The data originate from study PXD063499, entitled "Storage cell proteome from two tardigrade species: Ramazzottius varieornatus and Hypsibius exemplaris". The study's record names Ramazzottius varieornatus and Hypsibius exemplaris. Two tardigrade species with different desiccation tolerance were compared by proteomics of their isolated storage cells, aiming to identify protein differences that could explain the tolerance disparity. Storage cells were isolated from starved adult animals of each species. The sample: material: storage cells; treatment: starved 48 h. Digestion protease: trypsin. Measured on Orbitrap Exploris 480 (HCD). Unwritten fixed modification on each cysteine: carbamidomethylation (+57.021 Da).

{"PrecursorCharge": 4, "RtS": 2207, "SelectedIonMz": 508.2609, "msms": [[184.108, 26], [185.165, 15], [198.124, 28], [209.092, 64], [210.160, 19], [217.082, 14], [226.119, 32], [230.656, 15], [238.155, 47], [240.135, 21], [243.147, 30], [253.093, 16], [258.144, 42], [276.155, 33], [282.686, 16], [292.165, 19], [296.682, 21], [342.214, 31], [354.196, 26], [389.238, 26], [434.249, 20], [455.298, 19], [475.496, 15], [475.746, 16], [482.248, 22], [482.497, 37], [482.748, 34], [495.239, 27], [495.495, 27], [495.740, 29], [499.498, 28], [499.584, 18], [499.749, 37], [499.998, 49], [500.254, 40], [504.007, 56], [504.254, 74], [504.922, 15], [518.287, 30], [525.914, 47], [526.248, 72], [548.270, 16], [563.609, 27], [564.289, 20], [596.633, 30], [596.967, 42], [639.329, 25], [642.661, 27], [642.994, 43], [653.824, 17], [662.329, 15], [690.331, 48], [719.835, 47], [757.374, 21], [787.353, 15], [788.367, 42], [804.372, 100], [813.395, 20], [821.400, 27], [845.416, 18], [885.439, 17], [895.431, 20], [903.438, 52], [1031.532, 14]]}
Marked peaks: y7 = 804.37; prec-NH3 4+ M+1 = 504.25; y13 3+ M+1 = 526.25; prec-NH3 4+ = 504.01; y8 = 903.44; y6 = 690.33; y13 3+ = 525.91; y12 2+ = 719.84; y15 3+ M+1 = 596.97; y13 2+ = 788.37; y2-H2O = 258.14; b8 2+ = 500.25; y2 = 276.16; b2-NH3 = 226.12; b3 = 342.21; y4 = 518.29; b2 = 243.15; y15 3+ = 596.63; b5 3+ = 198.12; b14 2+ = 821.40; y14 3+ = 563.61; y3 = 389.24; b6 2+ = 354.20; y16 3+ = 639.33; b5 2+ = 296.68; b9 2+ = 564.29; b4 = 455.30; internal YK = 292.17; y8-H2O = 885.44; internal HD = 253.09; b13 3+ = 504.92; y7-NH3 = 787.35; y11 2+ = 662.33; y9 = 1031.53
Potential peptides:
1. NKVIHDEYKVNGDELEK (high, 99%)
Calculated mass: 2029.0116 Da; Precursor mass error: +1.4 ppm; Share of listed intensity explained: 60%; Backbone bonds with an ion: 13 of 16; Source protein: Secretory-abundant heat soluble protein 1 (SAHS1, J7MFT5); Organism: Ramazzottius varieornatus; Order taken from the database: E7-Y8, G12-D13, E16-K17